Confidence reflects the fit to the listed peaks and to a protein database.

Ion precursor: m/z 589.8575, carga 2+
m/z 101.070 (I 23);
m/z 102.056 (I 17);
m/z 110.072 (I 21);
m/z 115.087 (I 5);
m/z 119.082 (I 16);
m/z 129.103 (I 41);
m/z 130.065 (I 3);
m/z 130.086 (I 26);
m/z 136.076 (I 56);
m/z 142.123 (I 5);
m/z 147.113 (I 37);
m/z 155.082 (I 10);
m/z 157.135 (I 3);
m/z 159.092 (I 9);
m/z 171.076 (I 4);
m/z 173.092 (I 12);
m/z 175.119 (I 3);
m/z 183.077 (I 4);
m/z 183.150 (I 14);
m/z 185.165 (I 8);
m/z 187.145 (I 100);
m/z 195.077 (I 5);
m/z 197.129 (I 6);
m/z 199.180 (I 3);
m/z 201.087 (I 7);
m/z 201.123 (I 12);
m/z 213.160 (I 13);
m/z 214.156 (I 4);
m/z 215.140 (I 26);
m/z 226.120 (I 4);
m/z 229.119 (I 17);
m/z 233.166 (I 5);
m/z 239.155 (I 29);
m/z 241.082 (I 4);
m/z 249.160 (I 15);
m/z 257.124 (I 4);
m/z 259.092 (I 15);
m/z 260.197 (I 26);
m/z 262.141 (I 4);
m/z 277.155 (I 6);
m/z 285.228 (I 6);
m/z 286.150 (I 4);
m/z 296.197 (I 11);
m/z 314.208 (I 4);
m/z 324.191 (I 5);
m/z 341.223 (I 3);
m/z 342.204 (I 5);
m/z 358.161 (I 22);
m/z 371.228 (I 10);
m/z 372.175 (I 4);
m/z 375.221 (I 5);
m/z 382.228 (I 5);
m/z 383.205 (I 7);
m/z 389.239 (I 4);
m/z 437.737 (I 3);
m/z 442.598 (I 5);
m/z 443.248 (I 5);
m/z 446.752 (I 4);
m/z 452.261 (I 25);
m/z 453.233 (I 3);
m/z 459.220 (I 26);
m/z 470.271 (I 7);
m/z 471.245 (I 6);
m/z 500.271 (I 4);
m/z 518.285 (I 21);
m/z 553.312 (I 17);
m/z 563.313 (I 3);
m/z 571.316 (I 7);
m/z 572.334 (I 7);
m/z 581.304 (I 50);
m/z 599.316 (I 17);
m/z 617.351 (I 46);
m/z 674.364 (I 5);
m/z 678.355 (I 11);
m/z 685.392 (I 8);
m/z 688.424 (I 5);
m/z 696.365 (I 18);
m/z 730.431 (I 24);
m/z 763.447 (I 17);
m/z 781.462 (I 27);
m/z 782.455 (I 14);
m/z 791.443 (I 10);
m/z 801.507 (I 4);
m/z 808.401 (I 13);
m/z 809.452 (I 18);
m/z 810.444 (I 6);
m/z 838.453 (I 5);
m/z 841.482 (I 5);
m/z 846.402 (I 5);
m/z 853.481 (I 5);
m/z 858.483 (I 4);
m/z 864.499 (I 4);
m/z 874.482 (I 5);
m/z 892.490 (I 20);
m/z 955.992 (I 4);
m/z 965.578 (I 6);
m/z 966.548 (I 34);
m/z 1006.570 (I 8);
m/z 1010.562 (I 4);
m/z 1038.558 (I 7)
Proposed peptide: TLYIVTLIDK (confidence 98%)
Chemical formula: C56H95N11O16
Explained intensity: 26%
Backbone bonds with an ion: 6 of 9
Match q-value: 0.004
Source protein: Flagellar protein (HMPREF9195_01570, A0AA87NQB6)
Position in protein: 139-148
Precursor neutral mass: 1177.700 Da
Residues whose order the peaks leave open: T1-L2, V5-L7
What each peak is: 187.15 -> a2, 136.08 -> imm. Y, 129.10 -> y1-18, 147.11 -> y1, 130.09 -> y1-17, 215.14 -> b2, 296.20 -> internal IVT-18, 197.13 -> b2-18, 688.42 -> y6, 342.20 -> internal LID, 375.22 -> y3, 443.25 -> internal TLID, 801.51 -> y7, 262.14 -> y2, 314.21 -> internal IVT
Probable second peptide in the scan: EALREPITQIVEEIK/3 at m/z 590.00, with 201.09 -> b2, 260.20 -> y2, 389.24 -> y3, 470.27 -> b4, 518.29 -> y4, 599.32 -> b5, 617.35 -> y5, 696.37 -> b6, 730.43 -> y6, 809.45 -> b7, 1038.56 -> b9

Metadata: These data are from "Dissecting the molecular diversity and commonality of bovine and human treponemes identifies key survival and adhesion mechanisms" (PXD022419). Conditions of this sample: organism: Treponema sp. T19; material: cell pellet. Cleaved with trypsin. These spectra were measured on Q Exactive.